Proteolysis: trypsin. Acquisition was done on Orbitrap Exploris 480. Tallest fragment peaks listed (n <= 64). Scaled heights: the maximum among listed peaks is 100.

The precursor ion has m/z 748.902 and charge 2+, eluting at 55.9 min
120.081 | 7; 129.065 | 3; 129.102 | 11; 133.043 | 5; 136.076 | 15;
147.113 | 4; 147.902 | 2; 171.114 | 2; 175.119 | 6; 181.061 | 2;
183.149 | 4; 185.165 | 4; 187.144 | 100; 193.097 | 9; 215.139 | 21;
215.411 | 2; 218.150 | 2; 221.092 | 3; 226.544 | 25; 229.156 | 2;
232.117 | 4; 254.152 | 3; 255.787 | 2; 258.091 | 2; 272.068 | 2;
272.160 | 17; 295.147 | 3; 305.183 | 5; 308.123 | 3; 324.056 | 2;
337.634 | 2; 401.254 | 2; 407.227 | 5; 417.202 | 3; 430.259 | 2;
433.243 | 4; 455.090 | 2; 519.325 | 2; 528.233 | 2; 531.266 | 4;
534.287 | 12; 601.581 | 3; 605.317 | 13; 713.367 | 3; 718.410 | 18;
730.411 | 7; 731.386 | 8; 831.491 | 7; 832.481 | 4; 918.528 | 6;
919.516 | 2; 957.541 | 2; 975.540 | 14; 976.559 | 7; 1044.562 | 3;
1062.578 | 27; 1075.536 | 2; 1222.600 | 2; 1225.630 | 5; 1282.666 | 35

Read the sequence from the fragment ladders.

For precursor m/z 748.902 and charge 2+: neutral mass 1495.789 Da.

The y ions, taken from the C-terminus, build up from water plus a proton (19.018):
y1 147.113: +128.095 = K
y2 218.150: +71.037 = A
y3 305.183: +87.033 = S
y4 433.243: +128.060 = Q
y5 534.287: +101.044 = T
y6 605.317: +71.030 = A
y7 718.410: +113.093 = L/I
y8 831.491: +113.081 = L/I
y9 918.528: +87.037 = S
y10 975.540: +57.012 = G
y11 1062.578: +87.038 = S
y12 1225.630: +163.052 = Y
y13 1282.666: +57.036 = G
Taking the last y ion from MH+ leaves 214.13 = a gap consistent with L/I + T

Starting from a proton (1.007), the b series reads from the N-terminus:
b2 215.139: +214.132 = a gap consistent with L/I + T
b3 272.160: +57.021 = G

Putting the steps together: [214.132 Da]GYSGSLLATQSAK. This is not a full sequence. Leu and Ile weigh the same, so both are written L.

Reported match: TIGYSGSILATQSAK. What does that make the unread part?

214.132: TI, 214.132 by calculation
The whole peptide comes to 1495.788 Da, against 1495.789 measured.

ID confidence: confident
Peak labels: y1 147.11, y2 218.15, y3 305.18, y4 433.24, y5 534.29, y6 605.32, y7 718.41, y8 831.49, y9 918.53, y10 975.54, y11 1062.58, y12 1225.63, y13 1282.67, b2 215.14, b3 272.16, y1-H2O 129.10, y10-H2O 957.54, y11-H2O 1044.56, b3-H2O 254.15, a2 187.14, int IG 171.11, int GY-CO 193.10, int GY 221.09, int GYS 308.12, imm. Y 136.08